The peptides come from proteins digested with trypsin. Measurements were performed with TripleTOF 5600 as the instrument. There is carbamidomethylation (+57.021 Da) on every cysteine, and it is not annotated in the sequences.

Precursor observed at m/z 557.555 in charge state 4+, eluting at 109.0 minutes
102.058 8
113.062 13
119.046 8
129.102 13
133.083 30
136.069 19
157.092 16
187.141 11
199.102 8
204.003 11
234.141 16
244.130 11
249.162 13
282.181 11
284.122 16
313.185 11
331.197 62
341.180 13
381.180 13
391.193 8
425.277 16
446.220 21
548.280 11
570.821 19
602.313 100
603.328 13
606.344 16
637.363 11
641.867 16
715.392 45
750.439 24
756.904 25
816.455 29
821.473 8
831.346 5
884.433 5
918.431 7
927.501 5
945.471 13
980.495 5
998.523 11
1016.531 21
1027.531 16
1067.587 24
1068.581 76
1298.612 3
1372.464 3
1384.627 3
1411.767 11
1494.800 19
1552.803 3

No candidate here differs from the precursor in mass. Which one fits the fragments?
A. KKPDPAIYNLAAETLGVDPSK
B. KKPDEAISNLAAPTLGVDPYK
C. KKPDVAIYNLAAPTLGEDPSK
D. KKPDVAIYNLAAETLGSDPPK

Final answer: A, KKPDPAIYNLAAETLGVDPSK.

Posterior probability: 99%
Peak labels:
129.102  b2^2+
234.141  y2
282.181  internal PAI
284.122  internal DPA
313.185  y3-H2O
331.197  y3
341.180  internal KPD
446.220  y4
570.821  b10^2+
602.313  y6
606.344  b11^2+
637.363  b6
641.867  b12^2+
715.392  y7
750.439  b7
756.904  b14^2+
816.455  y8
945.471  y9
998.523  y10-H2O
1016.531  y10
1411.767  b13
1494.800  b14-H2O